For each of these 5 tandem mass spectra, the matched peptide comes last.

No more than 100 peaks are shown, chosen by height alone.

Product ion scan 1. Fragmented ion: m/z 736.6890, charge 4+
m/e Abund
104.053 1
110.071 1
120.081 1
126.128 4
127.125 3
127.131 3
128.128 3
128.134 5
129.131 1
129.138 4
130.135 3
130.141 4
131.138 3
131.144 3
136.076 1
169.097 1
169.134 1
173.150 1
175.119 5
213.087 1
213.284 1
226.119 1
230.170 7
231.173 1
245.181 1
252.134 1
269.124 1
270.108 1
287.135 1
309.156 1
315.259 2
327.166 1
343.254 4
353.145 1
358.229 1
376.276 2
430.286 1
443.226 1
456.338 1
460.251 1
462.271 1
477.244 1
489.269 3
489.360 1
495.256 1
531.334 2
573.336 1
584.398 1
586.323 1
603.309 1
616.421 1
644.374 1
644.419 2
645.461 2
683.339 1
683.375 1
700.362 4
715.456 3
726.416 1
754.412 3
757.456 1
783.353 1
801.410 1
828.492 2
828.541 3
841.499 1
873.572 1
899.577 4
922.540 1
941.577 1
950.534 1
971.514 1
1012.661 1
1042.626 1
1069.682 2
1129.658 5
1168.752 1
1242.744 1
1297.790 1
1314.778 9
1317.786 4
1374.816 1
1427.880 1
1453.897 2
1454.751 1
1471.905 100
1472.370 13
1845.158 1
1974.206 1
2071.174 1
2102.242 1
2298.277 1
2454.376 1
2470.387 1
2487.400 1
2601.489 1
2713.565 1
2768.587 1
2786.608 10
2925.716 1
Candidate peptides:
#1 (tmt)-LLQQEEEIK(tmt)SLTAEIDRLK(tmt) (prob. 0.90)
Calculated monoisotopic mass: 2942.7261 Da; Explained intensity: 28%
Fragment assignments:
prec++: 1472.370
tag ion: 230.170
reporter: 128.134
reporter: 129.138
reporter: 130.141
b1: 343.254
reporter: 126.128
reporter: 128.128
reporter: 127.131
reporter: 130.135
reporter: 131.144
reporter: 131.138
reporter: 127.125
a1: 315.259
y3: 645.461
y1: 376.276
y18: 2601.489
b3: 584.398
y5: 873.572
y12: 1845.158
b2: 456.338
y2: 489.360
y17-H2O: 2470.387
b14: 2071.174
y10: 1374.816
tag ion M+1: 231.173
y13: 1974.206
y2++: 245.181
reporter: 129.131
b5: 841.499

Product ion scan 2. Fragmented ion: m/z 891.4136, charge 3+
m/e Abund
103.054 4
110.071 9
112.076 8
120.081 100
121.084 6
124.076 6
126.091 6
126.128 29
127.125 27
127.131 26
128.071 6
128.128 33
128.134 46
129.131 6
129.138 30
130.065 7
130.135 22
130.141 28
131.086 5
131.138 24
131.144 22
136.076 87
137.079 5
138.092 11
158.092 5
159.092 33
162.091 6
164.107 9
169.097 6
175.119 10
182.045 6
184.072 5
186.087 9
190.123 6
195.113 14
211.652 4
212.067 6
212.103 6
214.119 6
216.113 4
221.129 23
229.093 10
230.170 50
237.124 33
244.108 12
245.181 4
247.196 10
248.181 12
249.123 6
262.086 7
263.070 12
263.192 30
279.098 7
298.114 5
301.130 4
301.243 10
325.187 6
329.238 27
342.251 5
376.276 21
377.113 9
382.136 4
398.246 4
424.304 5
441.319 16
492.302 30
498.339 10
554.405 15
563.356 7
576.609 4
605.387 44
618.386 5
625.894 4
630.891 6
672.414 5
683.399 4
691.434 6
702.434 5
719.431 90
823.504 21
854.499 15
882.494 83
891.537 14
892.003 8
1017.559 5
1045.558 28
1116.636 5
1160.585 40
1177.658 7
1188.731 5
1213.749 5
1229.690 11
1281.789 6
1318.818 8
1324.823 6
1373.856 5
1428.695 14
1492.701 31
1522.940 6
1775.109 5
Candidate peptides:
#1 (tmt)-VYINYYDM(ox)NAANVGWNNSTFA (prob. 0.90)
Calculated monoisotopic mass: 2671.2216 Da; Explained intensity: 72%
Fragment assignments:
imm F: 120.081
b4: 719.431
imm Y: 136.076
b5: 882.494
tag ion: 230.170
reporter: 128.134
b3: 605.387
b7: 1160.585
reporter: 128.128
imm W: 159.092
y2: 237.124
b10: 1492.701
b2: 492.302
reporter: 129.138
reporter: 126.128
b6: 1045.558
reporter: 130.141
b1: 329.238
reporter: 127.125
reporter: 127.131
reporter: 131.138
internal TF-CO: 221.129
reporter: 131.144
reporter: 130.135
a5: 854.499
b10-CH4SO: 1428.695
internal DM(ox): 263.070
internal GW: 244.108
a1: 301.243
internal NN: 229.093
internal DM(ox)N: 377.113
internal NA: 186.087
internal YD: 279.098
internal M(ox)N: 262.086
imm F M+1: 121.084
internal TF: 249.123
internal NV: 214.119
a4: 691.434
reporter: 129.131
a6: 1017.559
imm Y M+1: 137.079
internal NA-CO: 158.092
internal GW-CO: 216.113
internal WN: 301.130

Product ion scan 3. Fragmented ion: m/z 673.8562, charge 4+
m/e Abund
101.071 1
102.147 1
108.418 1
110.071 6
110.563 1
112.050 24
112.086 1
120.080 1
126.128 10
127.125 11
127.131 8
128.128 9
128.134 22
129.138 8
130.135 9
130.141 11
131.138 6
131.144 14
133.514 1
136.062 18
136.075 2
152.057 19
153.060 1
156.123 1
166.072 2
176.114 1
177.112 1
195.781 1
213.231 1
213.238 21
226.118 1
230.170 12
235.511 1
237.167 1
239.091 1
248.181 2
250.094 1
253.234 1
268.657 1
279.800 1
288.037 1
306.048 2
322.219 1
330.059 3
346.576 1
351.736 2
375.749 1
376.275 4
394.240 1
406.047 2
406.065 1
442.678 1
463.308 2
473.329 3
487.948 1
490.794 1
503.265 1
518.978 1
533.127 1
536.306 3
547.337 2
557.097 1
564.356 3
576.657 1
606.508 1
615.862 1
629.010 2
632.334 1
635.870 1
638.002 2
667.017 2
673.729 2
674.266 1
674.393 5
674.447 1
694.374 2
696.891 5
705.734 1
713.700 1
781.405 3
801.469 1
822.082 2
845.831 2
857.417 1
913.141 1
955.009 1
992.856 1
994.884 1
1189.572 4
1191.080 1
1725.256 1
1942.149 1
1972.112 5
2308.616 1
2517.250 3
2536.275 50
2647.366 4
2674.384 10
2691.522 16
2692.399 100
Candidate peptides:
#1 (tmt)-YK(tmt)TELC(cam)RPFEESGTC(cam)K(tmt) (prob. 0.90)
Calculated monoisotopic mass: 2691.3969 Da; Explained intensity: 49%
Fragment assignments:
prec: 2692.399
reporter: 128.134
reporter: 131.144
tag ion: 230.170
reporter: 127.125
reporter: 130.141
reporter: 126.128
reporter: 130.135
reporter: 128.128
reporter: 129.138
reporter: 127.131
reporter: 131.138
b7-NH3++: 696.891
y1: 376.275
y2: 536.306
y5: 781.405
b11+++: 638.002
y4: 694.374
imm Y: 136.075
b12+++: 667.017
b5++: 547.337
imm F: 120.080
b4++: 490.794
b2++: 375.749
y2++: 268.657
imm R-NH3: 112.086

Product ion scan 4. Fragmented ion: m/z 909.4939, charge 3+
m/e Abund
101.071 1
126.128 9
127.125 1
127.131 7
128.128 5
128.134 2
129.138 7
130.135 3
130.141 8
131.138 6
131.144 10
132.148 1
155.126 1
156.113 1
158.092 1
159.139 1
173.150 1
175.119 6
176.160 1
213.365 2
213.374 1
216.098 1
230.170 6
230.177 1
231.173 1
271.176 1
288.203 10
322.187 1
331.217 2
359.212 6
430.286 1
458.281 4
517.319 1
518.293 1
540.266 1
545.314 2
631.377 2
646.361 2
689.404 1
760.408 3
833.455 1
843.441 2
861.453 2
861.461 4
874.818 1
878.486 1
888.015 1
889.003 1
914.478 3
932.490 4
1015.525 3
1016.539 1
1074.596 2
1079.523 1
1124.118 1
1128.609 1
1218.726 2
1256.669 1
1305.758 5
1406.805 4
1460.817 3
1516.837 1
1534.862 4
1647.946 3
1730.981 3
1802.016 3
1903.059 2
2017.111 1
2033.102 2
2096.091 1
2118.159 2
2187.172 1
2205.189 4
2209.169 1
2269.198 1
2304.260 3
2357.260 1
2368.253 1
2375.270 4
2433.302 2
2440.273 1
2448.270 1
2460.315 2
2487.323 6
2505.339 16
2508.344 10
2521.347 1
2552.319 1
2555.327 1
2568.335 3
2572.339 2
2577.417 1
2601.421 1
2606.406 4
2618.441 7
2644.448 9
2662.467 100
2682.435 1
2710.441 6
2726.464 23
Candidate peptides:
#1 (tmt)-EVSTNTAM(ox)IQTSK(tmt)TEITELR (prob. 0.99)
Calculated monoisotopic mass: 2725.4574 Da; Explained intensity: 50%
Fragment assignments:
prec: 2726.464
y2: 288.203
reporter: 131.144
reporter: 126.128
reporter: 130.141
reporter: 127.131
reporter: 129.138
b1: 359.212
y1: 175.119
tag ion: 230.170
reporter: 131.138
reporter: 128.128
y9: 1305.758
b7: 932.490
y11: 1534.862
b18-CH4SO: 2375.270
y10: 1406.805
y18-CH4SO: 2205.189
y7: 861.461
b2: 458.281
b5: 760.408
y19-CH4SO: 2304.260
b7-H2O: 914.478
reporter: 130.135
y13-CH4SO: 1730.981
y14-CH4SO: 1802.016
y12: 1647.946
b8-CH4SO: 1015.525
b6-H2O: 843.441
y5: 631.377
b3: 545.314
b6: 861.453
y15-CH4SO: 1903.059
y17-CH4SO: 2118.159
y8: 1218.726
reporter: 128.134
b4: 646.361
a1: 331.217
a2: 430.286
y4: 518.293
y16-CH4SO: 2017.111
y2-NH3: 271.176
b9-CH4SO: 1128.609
b8: 1079.523
reporter: 127.125
y18: 2269.198
y1-NH3: 158.092
b10-CH4SO: 1256.669
b15: 2096.091
y19: 2368.253
a6: 833.455
imm Q: 101.071
b16: 2209.169
a3: 517.319
reporter M+1: 132.148
tag ion M+1: 231.173

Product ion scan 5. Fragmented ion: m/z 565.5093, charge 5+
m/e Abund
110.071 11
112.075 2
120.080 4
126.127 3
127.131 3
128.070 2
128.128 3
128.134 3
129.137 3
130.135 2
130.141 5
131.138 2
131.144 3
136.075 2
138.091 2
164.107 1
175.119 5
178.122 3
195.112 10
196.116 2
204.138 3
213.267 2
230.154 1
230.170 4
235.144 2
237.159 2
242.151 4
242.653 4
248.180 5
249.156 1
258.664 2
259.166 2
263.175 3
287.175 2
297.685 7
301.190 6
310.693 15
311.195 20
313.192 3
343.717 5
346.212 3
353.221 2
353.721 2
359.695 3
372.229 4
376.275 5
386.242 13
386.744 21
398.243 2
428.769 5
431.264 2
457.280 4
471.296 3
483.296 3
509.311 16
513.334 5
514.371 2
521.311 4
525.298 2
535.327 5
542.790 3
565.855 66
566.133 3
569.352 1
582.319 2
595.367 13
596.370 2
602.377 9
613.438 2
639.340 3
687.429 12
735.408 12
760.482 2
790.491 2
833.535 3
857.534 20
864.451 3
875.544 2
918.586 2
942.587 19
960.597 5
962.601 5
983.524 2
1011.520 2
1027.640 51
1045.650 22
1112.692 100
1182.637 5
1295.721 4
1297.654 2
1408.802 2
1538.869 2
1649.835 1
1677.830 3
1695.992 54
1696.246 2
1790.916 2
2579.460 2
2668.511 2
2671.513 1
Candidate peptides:
#1 (tmt)-TGHGGPQFVADHPFLFLIM(ox)HK(tmt) (prob. 0.90)
Calculated monoisotopic mass: 2822.5096 Da; Explained intensity: 11%
Fragment assignments:
imm H: 110.071
y1: 376.275
y2: 513.334
reporter: 130.141
tag ion: 230.170
imm F: 120.080
reporter: 127.131
b7: 864.451
reporter: 129.137
reporter: 128.128
reporter: 131.144
reporter: 126.127
b14: 1677.830
reporter: 128.134
b6-H2O++: 359.695
b5: 639.340
reporter: 131.138
b3: 525.298
reporter: 130.135
y3-CH4SO: 596.370
b8: 1011.520
b15: 1790.916
b4: 582.319
a8: 983.524
a14: 1649.835

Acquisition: Organism(s): Homo sapiens. enzyme=trypsin. Spectrometer: Q Exactive HF-X. Processing: isotope clusters collapsed and converted to charge 1; other peaks left as measured.